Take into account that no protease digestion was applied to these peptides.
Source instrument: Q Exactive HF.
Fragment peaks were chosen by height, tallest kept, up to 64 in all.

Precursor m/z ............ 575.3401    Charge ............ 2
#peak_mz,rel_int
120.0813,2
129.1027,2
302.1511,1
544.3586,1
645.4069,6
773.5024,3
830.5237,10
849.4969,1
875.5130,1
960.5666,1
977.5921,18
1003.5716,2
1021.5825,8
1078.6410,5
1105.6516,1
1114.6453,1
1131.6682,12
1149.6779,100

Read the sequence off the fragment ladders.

Precursor (2+) at m/z 575.3401: neutral mass 1148.666 Da.

Starting from water plus a proton (19.018), the y series reads from the C-terminus:
y? 544.3586: +525.3408 = a gap (residues unknown)
y? 645.4069: +101.0483 = T
y? 773.5024: +128.0955 = K
y? 830.5237: +57.0213 = G
y? 977.5921: +147.0684 = F
y? 1078.6410: +101.0489 = T
Last y -> MH+ (whole peptide): 71.03 = A

From a start of one proton (1.007), the b ions read from the N-terminal end:
b? 875.5130: +874.5057 = a gap (residues unknown)
b? 1003.5716: +128.0586 = Q
From: last b ion; to: whole peptide (MH+ - H2O); difference: 128.09 = K

Across the two ladders, b 875.5130 to the complement of y 544.3586: 269.19 = a gap consistent with L/I + R

Partial sequence: ATFGKT[gap 269.19]QK.

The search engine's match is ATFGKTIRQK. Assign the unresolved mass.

269.19: IR, 269.185 by calculation
Total: 1148.667 Da calculated, 1148.666 Da from the precursor.

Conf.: 99%
Explained peaks:
| m/z | ion |
|---|---|
| 1149.6779 | parent |
| 977.5921 | y8 |
| 830.5237 | y7 |
| 645.4069 | y5 |
| 1078.6410 | y9 |
| 773.5024 | y6 |
| 1003.5716 | b9 |
| 120.0813 | immonium F |
| 129.1027 | y1-H2O |
| 875.5130 | b8 |
| 544.3586 | y4 |
| 960.5666 | y8-NH3 |
| 302.1511 | b3-H2O |